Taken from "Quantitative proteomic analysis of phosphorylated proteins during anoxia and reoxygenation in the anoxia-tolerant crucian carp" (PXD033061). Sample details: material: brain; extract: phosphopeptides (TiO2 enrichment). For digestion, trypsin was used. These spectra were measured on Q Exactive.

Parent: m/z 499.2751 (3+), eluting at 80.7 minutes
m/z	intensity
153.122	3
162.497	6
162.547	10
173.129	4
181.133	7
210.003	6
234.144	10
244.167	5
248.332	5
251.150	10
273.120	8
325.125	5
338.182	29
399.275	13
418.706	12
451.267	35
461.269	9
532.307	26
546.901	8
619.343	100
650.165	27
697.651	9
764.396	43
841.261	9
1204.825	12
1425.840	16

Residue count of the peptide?
A total of 14 residues.

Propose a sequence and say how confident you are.
SLHLPTDLSANLSK, 0.99

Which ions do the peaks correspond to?
y6 619.343; b7 764.396; b4 451.267; b3 338.182; y5 532.307; y2 234.144; int LH 251.150; y4 461.269; int SAN 273.120; a2 173.129

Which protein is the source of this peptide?
Voltage-dependent T-type calcium channel subunit alpha-1H (cacna1ha, A0A6P6NCG2, Carassius auratus), residues 1195 to 1208.